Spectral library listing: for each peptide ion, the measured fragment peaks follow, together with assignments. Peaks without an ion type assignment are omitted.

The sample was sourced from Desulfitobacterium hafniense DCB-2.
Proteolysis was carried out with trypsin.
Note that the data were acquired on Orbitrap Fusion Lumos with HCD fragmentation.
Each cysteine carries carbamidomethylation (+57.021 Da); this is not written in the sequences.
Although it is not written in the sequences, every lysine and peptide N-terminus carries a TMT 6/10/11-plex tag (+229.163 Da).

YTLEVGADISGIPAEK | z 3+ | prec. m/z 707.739
<pre>
102.0558[29] immonium E
136.0767[66] immonium Y
141.1033[73] internal PA-CO
169.0984[65] internal PA
201.1249[76] internal IS
230.1719[275] cleaved tag
244.0947[73] internal GAD
298.1422[33] internal PAE
337.2105[125] y4(2+)
343.1639[72] internal VGAD
376.2789[226] y1
393.2367[76] b1
494.2852[112] b2
505.3225[213] y2
576.3602[229] y3
607.3701[151] b3
673.4134[1000] y4
736.4134[590] b4
807.4879[37] a5
835.4826[261] b5
843.5192[44] y6
892.5042[186] b6
930.5519[40] y7
963.5416[88] b7
1078.5692[565] b8
1191.6545[33] b9
1317.6958[36] b11-H2O
1335.7076[58] b11
</pre>
Assignment confidence: 99%